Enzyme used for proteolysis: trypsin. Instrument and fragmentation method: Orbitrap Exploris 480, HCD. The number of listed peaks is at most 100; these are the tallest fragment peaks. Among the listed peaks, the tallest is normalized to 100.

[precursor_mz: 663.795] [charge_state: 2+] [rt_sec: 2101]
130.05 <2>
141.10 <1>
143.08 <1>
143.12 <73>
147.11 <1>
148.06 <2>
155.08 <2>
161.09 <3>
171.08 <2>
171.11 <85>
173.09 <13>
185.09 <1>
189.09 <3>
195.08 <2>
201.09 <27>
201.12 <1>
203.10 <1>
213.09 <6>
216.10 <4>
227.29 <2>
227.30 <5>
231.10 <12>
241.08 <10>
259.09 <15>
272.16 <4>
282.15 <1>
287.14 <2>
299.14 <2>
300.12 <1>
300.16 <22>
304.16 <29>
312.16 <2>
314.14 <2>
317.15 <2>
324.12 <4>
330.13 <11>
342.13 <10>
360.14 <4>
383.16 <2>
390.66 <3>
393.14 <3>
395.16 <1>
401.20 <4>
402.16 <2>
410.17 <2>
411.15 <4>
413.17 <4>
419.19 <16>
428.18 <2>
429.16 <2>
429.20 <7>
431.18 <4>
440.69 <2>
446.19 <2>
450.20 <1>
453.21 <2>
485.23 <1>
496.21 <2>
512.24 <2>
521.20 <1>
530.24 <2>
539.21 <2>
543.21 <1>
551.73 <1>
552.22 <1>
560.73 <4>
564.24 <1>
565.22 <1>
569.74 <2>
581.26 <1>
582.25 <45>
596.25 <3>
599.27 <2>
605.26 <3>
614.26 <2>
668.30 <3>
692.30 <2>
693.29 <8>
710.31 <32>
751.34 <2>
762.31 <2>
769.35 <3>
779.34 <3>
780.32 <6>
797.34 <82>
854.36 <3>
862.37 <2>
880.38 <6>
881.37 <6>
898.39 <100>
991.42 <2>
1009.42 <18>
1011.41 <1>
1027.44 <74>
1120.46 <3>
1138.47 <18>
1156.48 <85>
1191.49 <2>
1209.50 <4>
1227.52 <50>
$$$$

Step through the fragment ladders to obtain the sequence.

The precursor ion at m/z 663.795 carries charge 2+, so its neutral mass is 1325.575 Da.

The y ions, taken from the C-terminus, build up from water plus a proton (19.018):
y1 148.06: +129.04 = E
y2 304.16: +156.10 = R
y3 419.19: +115.03 = D
y4 582.25: +163.06 = Y
y5 710.31: +128.06 = Q
y6 797.34: +87.03 = S
y7 898.39: +101.05 = T
y8 1027.44: +129.05 = E
y9 1156.48: +129.04 = E
y10 1227.52: +71.04 = A
From the last y ion to the intact peptide (MH+): 99.06 = V

The b series is read from the N-terminus and starts from a proton (1.007):
b2 171.11: +170.10 = a gap (could be A + V, or G + L/I, in either order)
b3 300.16: +129.05 = E
b4 429.20: +129.04 = E
b5 530.24: +101.04 = T

Sequence matched: VAEETSQYDRE (theoretical mass 1325.574 Da).

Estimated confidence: 99%
Marked peaks: y7 at 898.39 | y9 at 1156.48 | b2 at 171.11 | y6 at 797.34 | y8 at 1027.44 | a2 at 143.12 | y10 at 1227.52 | y4 at 582.25 | y5 at 710.31 | y2 at 304.16 | int. AE at 201.09 | b3 at 300.16 | y9-H2O at 1138.47 | y8-H2O at 1009.42 | y3 at 419.19 | int. EE at 259.09 | int. AE-CO at 173.09 | int. ET at 231.10 | int. AEE at 330.13 | int. EET-H2O at 342.13 | int. EE-H2O at 241.08 | y5-NH3 at 693.29 | b4 at 429.20 | int. ET-H2O at 213.09 | y7-H2O at 880.38 | y6-NH3 at 780.32 | y7-NH3 at 881.37 | int. SQ at 216.10 | a4 at 401.20 | y10-H2O at 1209.50 | int. EET at 360.14 | a3 at 272.16 | int. AEET at 431.18 | y10-H2O²⁺ at 605.26 | y6-H2O at 779.34 | int. TS at 189.09 | int. TS-CO at 161.09 | y6-NH3²⁺ at 390.66 | y5-H2O at 692.30 | b5-H2O at 512.24 | y9-H2O²⁺ at 569.74 | y2-NH3 at 287.14 | y1 at 148.06 | int. TSQ-H2O at 299.14 | y7-H2O²⁺ at 440.69 | int. ETSQ at 446.19 | b5 at 530.24 | y3-NH3 at 402.16 | int. TS-H2O at 171.08 | b6-H2O at 599.27 | y10²⁺ at 614.26 | y1-H2O at 130.05 | int. TSQ at 317.15 | b10-H2O²⁺ at 581.26 | y4-NH3 at 565.22 | y4-H2O at 564.24 | b3-H2O at 282.15 | int. ET-CO at 203.10